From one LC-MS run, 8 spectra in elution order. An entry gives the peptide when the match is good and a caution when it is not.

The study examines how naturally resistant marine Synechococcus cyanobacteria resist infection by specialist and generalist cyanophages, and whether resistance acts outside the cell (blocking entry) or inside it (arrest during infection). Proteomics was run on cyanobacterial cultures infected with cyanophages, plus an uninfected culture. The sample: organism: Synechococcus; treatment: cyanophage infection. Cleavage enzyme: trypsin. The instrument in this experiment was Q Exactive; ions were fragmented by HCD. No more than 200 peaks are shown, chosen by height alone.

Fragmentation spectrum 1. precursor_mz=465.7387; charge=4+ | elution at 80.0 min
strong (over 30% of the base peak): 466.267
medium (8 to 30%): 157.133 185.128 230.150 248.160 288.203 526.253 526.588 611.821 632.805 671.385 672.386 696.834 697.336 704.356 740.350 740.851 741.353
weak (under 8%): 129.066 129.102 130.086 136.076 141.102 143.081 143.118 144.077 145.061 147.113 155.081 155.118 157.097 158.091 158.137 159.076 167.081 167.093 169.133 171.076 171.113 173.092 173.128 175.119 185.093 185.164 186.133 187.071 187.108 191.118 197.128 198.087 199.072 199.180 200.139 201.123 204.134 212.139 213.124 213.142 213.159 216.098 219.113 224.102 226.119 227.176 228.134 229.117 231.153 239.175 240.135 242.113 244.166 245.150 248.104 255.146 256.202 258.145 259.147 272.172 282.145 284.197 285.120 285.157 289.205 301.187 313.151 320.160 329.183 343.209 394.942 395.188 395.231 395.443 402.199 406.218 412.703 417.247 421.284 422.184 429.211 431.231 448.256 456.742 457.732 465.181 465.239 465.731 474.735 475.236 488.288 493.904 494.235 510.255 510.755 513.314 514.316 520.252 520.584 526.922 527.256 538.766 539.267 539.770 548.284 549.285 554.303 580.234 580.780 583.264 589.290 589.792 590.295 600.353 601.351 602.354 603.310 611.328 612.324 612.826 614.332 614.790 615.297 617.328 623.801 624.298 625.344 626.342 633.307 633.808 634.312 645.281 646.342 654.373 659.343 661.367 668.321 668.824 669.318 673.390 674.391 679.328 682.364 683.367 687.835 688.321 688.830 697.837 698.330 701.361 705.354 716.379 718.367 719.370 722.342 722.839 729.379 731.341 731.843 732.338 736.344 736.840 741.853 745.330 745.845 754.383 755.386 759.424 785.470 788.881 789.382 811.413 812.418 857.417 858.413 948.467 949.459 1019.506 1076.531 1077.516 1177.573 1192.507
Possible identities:
  AIVPSGASTGAH(cam)EAHELR (tentative, 45%)
  AIVPSGASTGAHEAH(cam)ELR (speculative, 20%)
  AIVPSGASTGAHE(cam)AHELR (speculative, 5%)
  none of these (speculative, 30%)
Assignments, taking the likeliest candidate: a2 = 157.133; y1-NH3 = 158.091; a2 M+1 = 158.137; y1 = 175.119; b2 = 185.128; b2 M+1 = 186.133; int. SGA-H2O = 198.087; int. SGA = 216.098; int. PSG-H2O = 224.102; int. PSG = 242.113; a3 = 256.202; b3 = 284.197; y2 = 288.203; y2 M+1 = 289.205; int. PSGA = 313.151; y15^4+ = 394.942; y3 = 417.247; y7^2+ = 474.735; y7^2+ M+1 = 475.236; y14^3+ = 493.904; y14^3+ M+1 = 494.235; y8^2+ = 510.255; y8^2+ M+1 = 510.755; y15^3+ = 526.253; y15^3+ M+1 = 526.588; y15^3+ M+2 = 526.922; y15^3+ M+3 = 527.256; y9^2+ = 538.766; y9^2+ M+1 = 539.267; y9^2+ M+2 = 539.770; y4 = 554.303; y10-NH3^2+ = 580.780; y10^2+ = 589.290; y10^2+ M+1 = 589.792; y10^2+ M+2 = 590.295; y11-H2O^2+ = 623.801; y11-H2O^2+ M+1 = 624.298; y5 = 625.344; y5 M+1 = 626.342; y11^2+ = 632.805; y11^2+ M+1 = 633.307; y11^2+ M+2 = 633.808; y11^2+ M+3 = 634.312; y12^2+ = 668.321; y12^2+ M+1 = 668.824; y13-H2O^2+ = 687.835; y13-NH3^2+ = 688.321; y13^2+ = 696.834; y13^2+ M+1 = 697.336; y13^2+ M+2 = 697.837; y14-H2O^2+ = 731.341; y14-H2O^2+ M+1 = 731.843; y14-H2O^2+ M+2 = 732.338; y14^2+ = 740.350; y14^2+ M+1 = 740.851; y14^2+ M+2 = 741.353; y14^2+ M+3 = 741.853; y6 = 754.383; y6 M+1 = 755.386; y15^2+ = 788.881; y15^2+ M+1 = 789.382; y7 = 948.467; y8 = 1019.506; y9 = 1076.531; y10 = 1177.573

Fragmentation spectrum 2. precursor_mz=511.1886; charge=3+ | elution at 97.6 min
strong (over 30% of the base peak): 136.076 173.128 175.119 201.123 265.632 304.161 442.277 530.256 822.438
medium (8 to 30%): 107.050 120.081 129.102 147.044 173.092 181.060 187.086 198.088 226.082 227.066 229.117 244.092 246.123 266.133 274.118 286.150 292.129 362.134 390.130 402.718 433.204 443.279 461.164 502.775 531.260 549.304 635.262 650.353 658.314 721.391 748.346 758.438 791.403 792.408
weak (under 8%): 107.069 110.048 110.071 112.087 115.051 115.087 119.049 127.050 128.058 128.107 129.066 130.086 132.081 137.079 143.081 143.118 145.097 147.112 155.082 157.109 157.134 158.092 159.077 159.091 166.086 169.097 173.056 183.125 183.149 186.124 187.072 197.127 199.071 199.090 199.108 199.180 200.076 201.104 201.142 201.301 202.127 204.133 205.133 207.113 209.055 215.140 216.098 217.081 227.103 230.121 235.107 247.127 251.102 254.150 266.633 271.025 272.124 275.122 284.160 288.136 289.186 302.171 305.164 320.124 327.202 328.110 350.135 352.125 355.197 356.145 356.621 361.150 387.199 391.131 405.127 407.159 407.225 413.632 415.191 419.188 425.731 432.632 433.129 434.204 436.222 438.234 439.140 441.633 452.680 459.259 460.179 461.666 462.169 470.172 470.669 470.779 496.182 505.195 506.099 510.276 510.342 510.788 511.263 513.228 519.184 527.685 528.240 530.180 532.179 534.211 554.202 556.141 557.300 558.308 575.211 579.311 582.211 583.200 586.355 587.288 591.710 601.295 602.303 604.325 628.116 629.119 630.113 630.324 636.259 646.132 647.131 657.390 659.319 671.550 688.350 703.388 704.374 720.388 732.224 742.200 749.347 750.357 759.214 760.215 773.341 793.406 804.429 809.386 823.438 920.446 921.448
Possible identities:
  QDYADIDGAPEER plus an iron(III) ion in place of three protons (+52.911 Da), site not determined (good, 90%)
Assignments: imm(R-NH3) = 112.087; imm(Y) = 136.076; imm(Y) M+1 = 137.079; y1-H2O = 157.109; y1-NH3 = 158.092; y1 = 175.119; a2 = 216.098; b2-H2O = 226.082; b2-NH3 = 227.066; b2 = 244.092; y4^2+ = 265.632; y4^2+ M+1 = 266.133; y4^2+ M+2 = 266.633; y2-H2O = 286.150; y2 = 304.161; y2 M+1 = 305.164; int. DYA = 350.135; int. PEE = 356.145; b3-NH3 = 390.130; b3-NH3 M+1 = 391.131; b3 = 407.159; y3-H2O = 415.191; y3 = 433.204; y3 M+1 = 434.204; b4-H2O = 460.179; b4-NH3 = 461.164; b4-NH3 M+1 = 462.169; y4-NH3 = 513.228; y9^2+ = 527.685; y4 = 530.256; y4 M+1 = 531.260; y10-H2O^2+ = 554.202; y5 = 601.295; y5 M+1 = 602.303; b5-H2O = 628.116; b5 = 646.132; b5 M+1 = 647.131; y6 = 658.314; y6 M+1 = 659.319; b6 = 759.214; y7 = 773.341

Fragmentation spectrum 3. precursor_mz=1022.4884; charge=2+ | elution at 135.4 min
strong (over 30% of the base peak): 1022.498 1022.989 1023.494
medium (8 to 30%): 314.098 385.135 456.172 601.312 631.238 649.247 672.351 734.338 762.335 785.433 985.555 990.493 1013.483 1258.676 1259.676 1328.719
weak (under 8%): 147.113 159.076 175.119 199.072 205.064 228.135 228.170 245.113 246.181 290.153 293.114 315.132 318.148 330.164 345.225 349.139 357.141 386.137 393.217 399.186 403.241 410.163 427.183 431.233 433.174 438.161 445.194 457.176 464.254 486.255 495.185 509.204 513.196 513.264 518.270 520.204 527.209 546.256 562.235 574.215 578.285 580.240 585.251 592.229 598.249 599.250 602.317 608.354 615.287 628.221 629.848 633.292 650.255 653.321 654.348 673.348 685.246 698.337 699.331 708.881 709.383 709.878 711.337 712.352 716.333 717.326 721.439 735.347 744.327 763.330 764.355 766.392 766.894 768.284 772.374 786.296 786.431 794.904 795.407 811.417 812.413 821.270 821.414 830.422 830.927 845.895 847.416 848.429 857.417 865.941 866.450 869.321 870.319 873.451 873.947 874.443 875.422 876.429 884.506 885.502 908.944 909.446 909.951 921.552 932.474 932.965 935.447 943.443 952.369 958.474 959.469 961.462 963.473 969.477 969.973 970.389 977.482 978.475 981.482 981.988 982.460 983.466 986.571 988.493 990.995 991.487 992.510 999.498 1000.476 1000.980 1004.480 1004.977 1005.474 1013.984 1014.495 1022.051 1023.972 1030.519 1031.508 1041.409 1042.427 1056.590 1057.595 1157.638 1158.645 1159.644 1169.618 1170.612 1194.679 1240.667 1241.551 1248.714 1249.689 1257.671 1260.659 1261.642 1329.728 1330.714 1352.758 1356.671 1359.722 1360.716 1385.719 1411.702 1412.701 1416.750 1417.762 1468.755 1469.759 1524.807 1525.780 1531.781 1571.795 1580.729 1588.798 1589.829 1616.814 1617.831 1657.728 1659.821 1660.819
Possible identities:
  TN(-nh3)DAAGDGTTTATVLAHAM(ox)VK (fair, 70%)
  none of these (speculative, 30%)
Assignments: y1 = 147.113; int. GT = 159.076; b2 = 199.072; y2-H2O = 228.170; y2 = 246.181; b3 = 314.098; int. DAAG = 315.132; int. AM(ox)V = 318.148; a4 = 357.141; b4 = 385.135; b4 M+1 = 386.137; y3 = 393.217; b5-H2O = 438.161; b5 = 456.172; b5 M+1 = 457.176; y4 = 464.254; b6-H2O = 495.185; b6 = 513.196; y5 = 601.312; y5 M+1 = 602.317; y6-CH4SO = 608.354; b7 = 628.221; y12^2+ = 629.848; y6 = 672.351; y6 M+1 = 673.348; b8 = 685.246; y14^2+ = 708.881; y14^2+ M+1 = 709.383; y14^2+ M+2 = 709.878; y7-CH4SO = 721.439; y15^2+ = 766.392; y15^2+ M+1 = 766.894; b9-H2O = 768.284; y7 = 785.433; b9 = 786.296; y7 M+1 = 786.431; y16^2+ = 794.904; y16^2+ M+1 = 795.407; y17-H2O^2+ = 821.414; y17^2+ = 830.422; y17^2+ M+1 = 830.927; y18^2+ = 865.941; y18^2+ M+1 = 866.450; b10-H2O = 869.321; b10-H2O M+1 = 870.319; y8 = 884.506; y8 M+1 = 885.502; y9-CH4SO = 921.552; y9 = 985.555; precursor-CH4SO^2+ = 990.493; precursor-CH4SO^2+ M+1 = 990.995; precursor-H2O^2+ = 1013.483; precursor-H2O^2+ M+1 = 1013.984; precursor-H2O^2+ M+2 = 1014.495; b12-H2O = 1041.409; y10 = 1056.590; y10 M+1 = 1057.595; y11 = 1157.638; y11 M+1 = 1158.645; y11 M+2 = 1159.644; y12-CH4SO = 1194.679; y12-H2O = 1240.667; y12 = 1258.676; y12 M+1 = 1259.676; y14-CH4SO = 1352.758; y13 = 1359.722; y13 M+1 = 1360.716; y14 = 1416.750; y14 M+1 = 1417.762; y16-CH4SO = 1524.807; y15 = 1531.781; b17 = 1580.729; y16 = 1588.798; y17 = 1659.821; y17 M+1 = 1660.819

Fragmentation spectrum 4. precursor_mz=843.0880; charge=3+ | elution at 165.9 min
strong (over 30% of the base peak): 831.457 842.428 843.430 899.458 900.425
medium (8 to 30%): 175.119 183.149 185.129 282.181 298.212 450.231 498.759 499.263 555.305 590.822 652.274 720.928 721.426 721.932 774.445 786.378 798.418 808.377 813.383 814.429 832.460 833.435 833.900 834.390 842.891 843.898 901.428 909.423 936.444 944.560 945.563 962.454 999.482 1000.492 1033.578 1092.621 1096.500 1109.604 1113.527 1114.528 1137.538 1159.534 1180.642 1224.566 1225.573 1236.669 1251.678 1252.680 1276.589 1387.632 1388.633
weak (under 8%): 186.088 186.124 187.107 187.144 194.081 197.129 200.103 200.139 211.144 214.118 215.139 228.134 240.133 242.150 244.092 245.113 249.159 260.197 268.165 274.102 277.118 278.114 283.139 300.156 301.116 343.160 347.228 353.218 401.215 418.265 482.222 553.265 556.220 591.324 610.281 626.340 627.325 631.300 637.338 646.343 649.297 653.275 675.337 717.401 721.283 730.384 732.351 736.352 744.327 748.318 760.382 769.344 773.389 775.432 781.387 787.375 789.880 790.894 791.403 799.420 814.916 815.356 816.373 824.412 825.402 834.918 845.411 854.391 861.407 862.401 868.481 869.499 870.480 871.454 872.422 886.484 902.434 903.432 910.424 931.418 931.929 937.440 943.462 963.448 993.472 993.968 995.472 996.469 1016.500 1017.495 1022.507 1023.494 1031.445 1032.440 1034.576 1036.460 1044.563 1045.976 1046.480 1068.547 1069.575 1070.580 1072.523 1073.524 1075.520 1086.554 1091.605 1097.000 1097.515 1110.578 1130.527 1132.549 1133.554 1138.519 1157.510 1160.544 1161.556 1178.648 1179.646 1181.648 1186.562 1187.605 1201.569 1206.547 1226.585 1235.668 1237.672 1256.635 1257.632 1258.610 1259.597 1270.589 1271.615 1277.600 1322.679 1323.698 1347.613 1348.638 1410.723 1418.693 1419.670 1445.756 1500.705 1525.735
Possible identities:
  LRNESE(cam)LPIAAYNVSGEYSMVK (speculative, 30%)
  LRNE(cam)SELPIAAYNVSGEYSMVK (speculative, 25%)
  (cam)-LRNESELPIAAYNVSGEYSMVK (speculative, 15%)
  none of these (speculative, 30%)
Assignments, taking the likeliest candidate: int. SGE = 274.102; int. PIA = 282.181; int. PIAA = 353.218; b7^2+ = 450.231; b8^2+ = 498.759; b8^2+ M+1 = 499.263; b9^2+ = 555.305; b10^2+ = 590.822; b10^2+ M+1 = 591.324; y5-NH3 = 610.281; b11^2+ = 626.340; y5 = 627.325; b6-NH3 = 769.344; b6 = 786.378; b6 M+1 = 787.375; y7 = 813.383; b14^2+ = 814.429; y15^2+ = 814.916; y16^2+ = 871.454; b7 = 899.458; y8 = 900.425; y8 M+1 = 901.428; y8 M+2 = 902.434; y8 M+3 = 903.432; y9 = 999.482; y9 M+1 = 1000.492; b18-H2O^2+ = 1023.494; y19^2+ = 1072.523; b9-H2O = 1091.605; y10-NH3 = 1096.500; b9 = 1109.604; y10 = 1113.527; y10 M+1 = 1114.528; b20-H2O^2+ = 1132.549; b10 = 1180.642; b10 M+1 = 1181.648; b11 = 1251.678; b11 M+1 = 1252.680; y11 = 1276.589; y11 M+1 = 1277.600; y12 = 1347.613; y13 = 1418.693

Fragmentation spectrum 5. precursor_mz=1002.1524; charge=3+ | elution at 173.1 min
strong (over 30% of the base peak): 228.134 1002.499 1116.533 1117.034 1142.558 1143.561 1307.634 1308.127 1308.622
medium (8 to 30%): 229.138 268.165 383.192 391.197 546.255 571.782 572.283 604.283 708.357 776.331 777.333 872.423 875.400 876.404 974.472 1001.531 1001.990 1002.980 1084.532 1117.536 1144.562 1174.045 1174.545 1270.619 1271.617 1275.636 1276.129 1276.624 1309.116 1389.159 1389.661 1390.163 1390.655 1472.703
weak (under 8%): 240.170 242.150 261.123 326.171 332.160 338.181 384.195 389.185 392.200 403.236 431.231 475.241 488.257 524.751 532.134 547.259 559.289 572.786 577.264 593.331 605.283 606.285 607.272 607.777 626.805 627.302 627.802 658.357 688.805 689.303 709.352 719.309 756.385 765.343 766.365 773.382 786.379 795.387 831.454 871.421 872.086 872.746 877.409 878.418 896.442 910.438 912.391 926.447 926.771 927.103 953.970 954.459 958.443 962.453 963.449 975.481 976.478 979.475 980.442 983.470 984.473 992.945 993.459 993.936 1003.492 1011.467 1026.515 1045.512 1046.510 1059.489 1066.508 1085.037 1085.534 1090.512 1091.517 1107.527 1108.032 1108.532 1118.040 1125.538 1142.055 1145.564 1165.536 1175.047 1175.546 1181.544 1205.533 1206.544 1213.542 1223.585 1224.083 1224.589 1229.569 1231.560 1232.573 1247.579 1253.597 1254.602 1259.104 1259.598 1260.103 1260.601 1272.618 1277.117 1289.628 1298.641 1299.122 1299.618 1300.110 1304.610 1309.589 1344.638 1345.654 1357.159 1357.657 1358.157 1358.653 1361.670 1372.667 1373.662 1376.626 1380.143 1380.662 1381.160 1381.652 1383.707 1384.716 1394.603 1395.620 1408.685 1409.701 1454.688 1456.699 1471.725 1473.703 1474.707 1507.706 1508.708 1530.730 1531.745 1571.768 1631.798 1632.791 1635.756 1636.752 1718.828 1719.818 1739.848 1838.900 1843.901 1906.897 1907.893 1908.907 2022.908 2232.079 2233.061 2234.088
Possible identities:
  (cam)-GIYPAVDPLDSTSTM(ox)LQPAVVGDEHYR (fair, 75%)
  none of these (speculative, 25%)
Assignments: b2 = 228.134; b2 M+1 = 229.138; int. LQ = 242.150; int. YP = 261.123; int. PAV = 268.165; int. DPL = 326.171; int. YPA = 332.160; y2 = 338.181; int. PAVD = 383.192; int. PAVD M+1 = 384.195; int. M(ox)LQ = 389.185; b3 = 391.197; b3 M+1 = 392.200; int. YPAV = 431.231; y3 = 475.241; b4 = 488.257; b5 = 559.289; y10^2+ = 571.782; y10^2+ M+1 = 572.283; y10^2+ M+2 = 572.786; int. PAVDPL = 593.331; y4 = 604.283; y4 M+1 = 605.283; y11-H2O^2+ = 626.805; y11-NH3^2+ = 627.302; y11-NH3^2+ M+1 = 627.802; b6 = 658.357; y5 = 719.309; b7 = 773.382; y6 = 776.331; y6 M+1 = 777.333; y24^3+ = 872.086; y24^3+ M+1 = 872.423; y7 = 875.400; y7 M+1 = 876.404; y7 M+2 = 877.409; y7 M+3 = 878.418; y16^2+ = 910.438; y25^3+ = 926.447; y8 = 974.472; y8 M+1 = 975.481; y8 M+2 = 976.478; y18^2+ = 1011.467; y9 = 1045.512; y9 M+1 = 1046.510; y19-NH3^2+ = 1059.489; y20-CH4SO^2+ = 1084.532; y20-CH4SO^2+ M+1 = 1085.037; y20-CH4SO^2+ M+2 = 1085.534; y20-H2O^2+ = 1107.527; y20-H2O^2+ M+1 = 1108.032; y20-H2O^2+ M+2 = 1108.532; y20^2+ = 1116.533; y20^2+ M+1 = 1117.034; y20^2+ M+2 = 1117.536; y20^2+ M+3 = 1118.040; y10-NH3 = 1125.538; y21-CH4SO^2+ = 1142.055; y10 = 1142.558; y10 M+1 = 1143.561; y10 M+2 = 1144.562; y10 M+3 = 1145.564; y21-NH3^2+ = 1165.536; y21^2+ = 1174.045; y21^2+ M+1 = 1174.545; y21^2+ M+2 = 1175.047; y21^2+ M+3 = 1175.546; y22^2+ = 1223.585; y22^2+ M+1 = 1224.083; y22^2+ M+2 = 1224.589; y11-NH3 = 1253.597; y11-NH3 M+1 = 1254.602; y23^2+ = 1259.104; y23^2+ M+1 = 1259.598; y23^2+ M+2 = 1260.103; y23^2+ M+3 = 1260.601; y11 = 1270.619; y11 M+1 = 1271.617; y11 M+2 = 1272.618; y24-CH4SO^2+ = 1275.636; y24-CH4SO^2+ M+1 = 1276.129; y24-CH4SO^2+ M+2 = 1276.624; y24-CH4SO^2+ M+3 = 1277.117; y24-H2O^2+ = 1298.641; y24-NH3^2+ = 1299.122; y24-NH3^2+ M+1 = 1299.618; y24-NH3^2+ M+2 = 1300.110; y24^2+ = 1307.634; y24^2+ M+1 = 1308.127; y24^2+ M+2 = 1308.622; y24^2+ M+3 = 1309.116; y25-CH4SO^2+ = 1357.159; y25-CH4SO^2+ M+1 = 1357.657; y25-CH4SO^2+ M+2 = 1358.157; y25-CH4SO^2+ M+3 = 1358.653; b13 = 1373.662; y25-H2O^2+ = 1380.143; y25-NH3^2+ = 1380.662; y25-NH3^2+ M+1 = 1381.160; y25-NH3^2+ M+2 = 1381.652; y12 = 1383.707; y12 M+1 = 1384.716; y25^2+ = 1389.159; y25^2+ M+1 = 1389.661; y25^2+ M+2 = 1390.163; y25^2+ M+3 = 1390.655; b14-H2O = 1456.699; y13 = 1530.730; y13 M+1 = 1531.745; y14 = 1631.798; y14 M+1 = 1632.791; y15 = 1718.828; y15 M+1 = 1719.818; y17 = 1906.897; y17 M+1 = 1907.893; y17 M+2 = 1908.907; y20 = 2232.079

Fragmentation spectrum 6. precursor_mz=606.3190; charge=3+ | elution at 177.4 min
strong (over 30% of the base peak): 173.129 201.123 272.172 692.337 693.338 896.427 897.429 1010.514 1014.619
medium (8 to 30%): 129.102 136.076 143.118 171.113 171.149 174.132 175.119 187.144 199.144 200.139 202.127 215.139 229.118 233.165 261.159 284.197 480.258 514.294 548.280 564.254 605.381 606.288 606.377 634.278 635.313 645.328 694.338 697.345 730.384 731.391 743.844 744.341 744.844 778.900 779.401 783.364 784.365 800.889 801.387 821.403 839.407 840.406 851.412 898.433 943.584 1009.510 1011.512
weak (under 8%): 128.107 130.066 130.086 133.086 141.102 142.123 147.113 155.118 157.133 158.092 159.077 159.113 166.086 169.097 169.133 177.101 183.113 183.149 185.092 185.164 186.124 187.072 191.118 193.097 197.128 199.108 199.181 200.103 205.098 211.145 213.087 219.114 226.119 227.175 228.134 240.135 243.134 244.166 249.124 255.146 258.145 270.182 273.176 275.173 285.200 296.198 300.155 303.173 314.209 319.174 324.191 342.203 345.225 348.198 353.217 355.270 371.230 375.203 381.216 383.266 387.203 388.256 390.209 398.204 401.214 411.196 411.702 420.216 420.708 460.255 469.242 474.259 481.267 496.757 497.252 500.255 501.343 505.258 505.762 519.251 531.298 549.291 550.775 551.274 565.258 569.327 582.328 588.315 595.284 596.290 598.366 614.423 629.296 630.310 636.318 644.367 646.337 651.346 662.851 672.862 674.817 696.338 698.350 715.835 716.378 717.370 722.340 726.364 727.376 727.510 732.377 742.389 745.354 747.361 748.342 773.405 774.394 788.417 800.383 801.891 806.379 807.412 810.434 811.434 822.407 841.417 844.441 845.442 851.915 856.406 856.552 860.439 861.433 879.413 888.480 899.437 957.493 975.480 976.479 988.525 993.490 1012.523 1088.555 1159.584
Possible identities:
  FLPDK(cam)AIDLIDEAGSR (speculative, 20%)
  FLPD(cam)KAIDLIDEAGSR (speculative, 15%)
  none of these (fair, 65%)
Assignments, taking the likeliest candidate: y1-NH3 = 158.092; y1 = 175.119; a2 = 233.165; b2 = 261.159; y3 = 319.174; y4 = 390.209; y5 = 519.251; y6 = 634.278; y12^2+ = 672.862; y13^2+ = 730.384; y7 = 747.361; y14^2+ = 778.900; y14^2+ M+1 = 779.401; y8 = 860.439; b8 = 957.493; y9 = 975.480; y9 M+1 = 976.479; y10 = 1088.555; y11 = 1159.584

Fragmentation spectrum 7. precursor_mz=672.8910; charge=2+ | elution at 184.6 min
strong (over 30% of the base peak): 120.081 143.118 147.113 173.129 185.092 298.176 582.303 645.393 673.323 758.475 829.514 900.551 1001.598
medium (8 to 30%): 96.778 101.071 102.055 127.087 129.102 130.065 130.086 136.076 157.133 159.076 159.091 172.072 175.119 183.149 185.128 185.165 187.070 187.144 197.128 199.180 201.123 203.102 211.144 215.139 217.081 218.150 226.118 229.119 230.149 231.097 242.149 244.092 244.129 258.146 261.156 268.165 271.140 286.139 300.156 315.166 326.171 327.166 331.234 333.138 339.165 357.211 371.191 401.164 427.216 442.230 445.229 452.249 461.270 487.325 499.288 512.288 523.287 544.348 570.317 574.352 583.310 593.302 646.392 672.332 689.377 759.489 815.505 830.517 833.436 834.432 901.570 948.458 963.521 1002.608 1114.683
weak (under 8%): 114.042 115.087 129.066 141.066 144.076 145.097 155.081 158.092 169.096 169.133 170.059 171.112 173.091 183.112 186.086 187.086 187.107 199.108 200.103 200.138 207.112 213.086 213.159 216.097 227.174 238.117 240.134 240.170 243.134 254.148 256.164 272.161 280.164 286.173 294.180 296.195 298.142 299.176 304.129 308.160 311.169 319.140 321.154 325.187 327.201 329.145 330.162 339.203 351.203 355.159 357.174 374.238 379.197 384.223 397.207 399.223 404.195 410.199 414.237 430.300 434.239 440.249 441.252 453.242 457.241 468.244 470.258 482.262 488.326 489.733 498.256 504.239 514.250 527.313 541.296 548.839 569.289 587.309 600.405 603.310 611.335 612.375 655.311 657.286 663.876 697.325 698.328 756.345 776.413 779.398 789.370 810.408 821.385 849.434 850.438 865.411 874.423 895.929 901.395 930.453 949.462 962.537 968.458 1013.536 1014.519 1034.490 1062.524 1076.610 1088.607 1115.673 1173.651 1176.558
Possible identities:
  TT(fo)LTAAITNVLAK (tentative, 50%)
  T(fo)TLTAAITNVLAK (speculative, 30%)
  (fo)-TTLTAAITNVLAK (speculative, 5%)
  none of these (speculative, 15%)
Assignments, taking the likeliest candidate: y1-H2O = 129.102; y1-NH3 = 130.086; y1 = 147.113; y2-H2O = 200.138; y2-NH3 = 201.123; a2 = 203.102; b2-H2O = 213.086; y2 = 218.150; int. TAA-H2O = 226.118; b2 = 231.097; int. TAA = 244.129; int. AAI = 256.164; int. LTA-H2O = 268.165; int. LTA = 286.173; int. TNV = 315.166; b3-H2O = 326.171; int. NVL = 327.201; y3 = 331.234; int. LTAA = 357.211; b4-H2O = 427.216; y4 = 430.300; b4 = 445.229; b5-H2O = 498.256; y5-NH3 = 527.313; y5 = 544.348; y11-H2O^2+ = 548.839; b6-H2O = 569.289; b6 = 587.309; y6 = 645.393; y6 M+1 = 646.392; y7 = 758.475; y8 = 829.514; y8 M+1 = 830.517; y9 = 900.551; y10 = 1001.598; y10 M+1 = 1002.608; y11 = 1114.683

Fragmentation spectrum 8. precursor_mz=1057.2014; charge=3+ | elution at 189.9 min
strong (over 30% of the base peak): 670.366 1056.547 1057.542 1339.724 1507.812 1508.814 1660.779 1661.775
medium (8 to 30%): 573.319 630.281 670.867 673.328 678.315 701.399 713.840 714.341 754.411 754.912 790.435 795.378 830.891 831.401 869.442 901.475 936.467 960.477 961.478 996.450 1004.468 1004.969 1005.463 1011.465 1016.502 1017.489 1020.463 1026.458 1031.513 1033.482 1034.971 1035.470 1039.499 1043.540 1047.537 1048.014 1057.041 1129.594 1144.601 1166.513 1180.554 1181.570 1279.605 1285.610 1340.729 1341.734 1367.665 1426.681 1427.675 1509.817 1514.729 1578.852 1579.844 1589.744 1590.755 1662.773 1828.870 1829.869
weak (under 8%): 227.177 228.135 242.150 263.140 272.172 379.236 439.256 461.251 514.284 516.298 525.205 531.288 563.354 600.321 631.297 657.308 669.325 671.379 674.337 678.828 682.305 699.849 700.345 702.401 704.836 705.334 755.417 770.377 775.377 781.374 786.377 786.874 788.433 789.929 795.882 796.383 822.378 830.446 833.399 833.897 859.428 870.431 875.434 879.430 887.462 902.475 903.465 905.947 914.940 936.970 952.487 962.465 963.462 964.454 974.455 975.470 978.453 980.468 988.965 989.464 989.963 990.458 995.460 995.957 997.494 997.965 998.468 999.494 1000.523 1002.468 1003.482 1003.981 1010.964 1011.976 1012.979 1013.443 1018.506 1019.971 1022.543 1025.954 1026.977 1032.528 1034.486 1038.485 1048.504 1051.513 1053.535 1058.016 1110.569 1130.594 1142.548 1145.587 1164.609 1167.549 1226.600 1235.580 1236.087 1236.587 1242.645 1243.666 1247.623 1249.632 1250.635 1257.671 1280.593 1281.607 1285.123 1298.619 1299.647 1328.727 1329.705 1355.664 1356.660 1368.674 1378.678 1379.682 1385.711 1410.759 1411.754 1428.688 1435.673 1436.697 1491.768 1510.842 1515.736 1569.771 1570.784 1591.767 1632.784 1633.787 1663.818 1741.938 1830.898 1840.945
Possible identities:
  LLEGDRGPNTGGMGAYAPAPLLDAEGLEQVR picked at isotope +2 (firm, 99%)
Assignments: b2 = 227.177; int. QV = 228.135; int. PAPL = 379.236; int. PLLD = 439.256; y4 = 531.288; b14-H2O^2+ = 669.325; y12^2+ = 670.366; y12^2+ M+1 = 670.867; b14^2+ = 678.315; y6 = 701.399; y6 M+1 = 702.401; b15-H2O^2+ = 704.836; b15-NH3^2+ = 705.334; b15^2+ = 713.840; b15^2+ M+1 = 714.341; y14^2+ = 754.411; y14^2+ M+1 = 754.912; y14^2+ M+2 = 755.417; b16-H2O^2+ = 786.377; b16-H2O^2+ M+1 = 786.874; y15^2+ = 789.929; y15^2+ M+1 = 790.435; b16^2+ = 795.378; b16^2+ M+1 = 795.882; b16^2+ M+2 = 796.383; b17-NH3^2+ = 822.378; y7 = 830.446; b17^2+ = 830.891; b18^2+ = 879.430; y8 = 901.475; y8 M+1 = 902.475; b19^2+ = 914.940; b9 = 952.487; b20^2+ = 963.462; y9 = 1016.502; b10 = 1053.535; b11 = 1110.569; y10 = 1129.594; y10 M+1 = 1130.594; b13-H2O = 1280.593; b13-H2O M+1 = 1281.607; b13 = 1298.619; y12 = 1339.724; y12 M+1 = 1340.729; y12 M+2 = 1341.734; y13 = 1410.759; y13 M+1 = 1411.754; b15 = 1426.681; b15 M+1 = 1427.675; b15 M+2 = 1428.688; y14 = 1507.812; y14 M+1 = 1508.814; y14 M+2 = 1509.817; y15 = 1578.852; y15 M+1 = 1579.844; b16 = 1589.744; b16 M+1 = 1590.755; b16 M+2 = 1591.767; a17 = 1632.784; a17 M+1 = 1633.787; b17 = 1660.779; b17 M+1 = 1661.775; b17 M+2 = 1662.773; b19 = 1828.870; b19 M+1 = 1829.869